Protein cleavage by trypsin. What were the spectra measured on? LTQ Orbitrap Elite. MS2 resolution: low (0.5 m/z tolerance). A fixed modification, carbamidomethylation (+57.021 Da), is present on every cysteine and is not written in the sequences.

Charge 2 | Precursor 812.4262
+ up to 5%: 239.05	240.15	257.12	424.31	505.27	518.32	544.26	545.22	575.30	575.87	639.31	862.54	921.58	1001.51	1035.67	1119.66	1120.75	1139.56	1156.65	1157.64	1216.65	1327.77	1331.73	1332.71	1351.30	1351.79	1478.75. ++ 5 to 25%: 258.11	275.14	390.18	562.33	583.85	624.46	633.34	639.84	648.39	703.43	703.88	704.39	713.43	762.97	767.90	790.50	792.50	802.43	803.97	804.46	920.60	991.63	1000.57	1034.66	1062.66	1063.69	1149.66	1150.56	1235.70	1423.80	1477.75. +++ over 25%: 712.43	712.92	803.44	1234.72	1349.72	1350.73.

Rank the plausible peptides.
VTPGIRPAQAAGDDQK, 99%

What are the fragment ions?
{"257.12": "y2-H2O", "258.11": "y2-NH3", "275.14": "y2", "390.18": "y3", "505.27": "y4", "544.26": "y5-H2O", "562.33": "y5", "624.46": "b6", "633.34": "y6", "703.43": "b7-H2O or y14-H2O²⁺", "704.39": "y7", "712.43": "y14²⁺", "762.97": "y15²⁺", "792.50": "b8", "803.44": "parent-H2O²⁺", "920.60": "b9", "921.58": "b9 13C", "991.63": "b10", "1000.57": "y10", "1001.51": "y10 13C", "1034.66": "a11", "1062.66": "b11", "1063.69": "b11 13C", "1119.66": "b12", "1120.75": "b12 13C", "1139.56": "y11-NH3", "1156.65": "y11", "1157.64": "y11 13C", "1216.65": "b13-H2O", "1234.72": "b13", "1235.70": "b13 13C", "1331.73": "b14-H2O", "1332.71": "b14-NH3", "1349.72": "b14", "1350.73": "b14 13C", "1423.80": "y14", "1477.75": "b15", "1478.75": "b15 13C"}

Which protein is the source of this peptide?
Orotidine 5'-phosphate decarboxylase (pyrF, A0A1E7YN66), residues 174 to 189.

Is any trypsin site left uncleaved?
No, none.